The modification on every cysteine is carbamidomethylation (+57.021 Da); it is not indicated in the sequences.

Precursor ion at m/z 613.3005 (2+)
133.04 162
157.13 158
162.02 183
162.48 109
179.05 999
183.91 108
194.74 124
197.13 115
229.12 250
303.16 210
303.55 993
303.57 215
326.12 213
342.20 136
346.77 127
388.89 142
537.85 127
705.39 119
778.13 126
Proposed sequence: VELLYNPAFC, probability 85%
Modifications: only the fixed ones
Monoisotopic mass: 1224.5849 Da
Precursor mass error: +1.3 ppm
Intensity explained: 38%
Cleavages seen: 4 of 9
Neutral mass: 1224.586 Da
Cleavage: one end was not made by the enzyme
Order not fixed by the main ion series: V1-E2, L4-A8
Ions assigned: 133.04 -> imm. C(cam); 179.05 -> y(1); 229.12 -> b(2); 326.12 -> y(2); 342.20 -> b(3)

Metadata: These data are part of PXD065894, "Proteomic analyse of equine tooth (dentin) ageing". Sample source (organism): Equus caballus. Experimental condition: material: dentin. Proteins were subjected to digestion with trypsin. For these measurements the instrument was Q Exactive HF.